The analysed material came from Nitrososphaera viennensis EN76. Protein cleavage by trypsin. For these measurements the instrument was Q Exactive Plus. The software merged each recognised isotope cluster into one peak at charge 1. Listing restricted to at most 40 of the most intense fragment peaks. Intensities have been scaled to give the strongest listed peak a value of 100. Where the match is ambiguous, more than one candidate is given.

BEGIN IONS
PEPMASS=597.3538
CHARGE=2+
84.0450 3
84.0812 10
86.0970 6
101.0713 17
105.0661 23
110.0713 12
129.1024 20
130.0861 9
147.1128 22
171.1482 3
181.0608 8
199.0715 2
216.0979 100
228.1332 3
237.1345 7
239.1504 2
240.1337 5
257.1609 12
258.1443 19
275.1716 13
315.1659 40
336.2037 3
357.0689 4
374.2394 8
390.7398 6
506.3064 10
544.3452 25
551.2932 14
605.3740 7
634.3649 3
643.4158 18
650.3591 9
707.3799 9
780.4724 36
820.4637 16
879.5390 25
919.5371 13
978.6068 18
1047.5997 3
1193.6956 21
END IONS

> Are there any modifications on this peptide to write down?
The answer is no.

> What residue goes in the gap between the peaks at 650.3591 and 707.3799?
A gap of 57.0208 fits glycine (G), residue mass 57.0215.

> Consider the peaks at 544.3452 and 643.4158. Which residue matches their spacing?
Difference 99.0706, in line with valine (V) (residue mass 99.0684).

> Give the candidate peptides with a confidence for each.
SQVVHVGIVQK (0.99)

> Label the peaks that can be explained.
84.0450: immonium Q-NH3 | 84.0812: immonium K-NH3 | 86.0970: immonium L/I | 101.0713: immonium Q | 110.0713: immonium H | 129.1024: y1-H2O+ | 130.0861: y1-NH3+ | 147.1128: y1+ | 199.0715: b2-NH3+ | 216.0979: b2+ | 228.1332: internal QV | 237.1345: internal VH | 257.1609: y2-H2O+ | 258.1443: y2-NH3+ | 275.1716: y2+ | 315.1659: b3+ | 336.2037: internal VVH | 374.2394: y3+ | 390.7398: y7++ | 544.3452: y5+ | 551.2932: b5+ | 643.4158: y6+ | 650.3591: b6+ | 707.3799: b7+ | 780.4724: y7+ | 820.4637: b8+ | 879.5390: y8+ | 919.5371: b9+ | 978.6068: y9+ | 1047.5997: b10+ | 1193.6956: parent+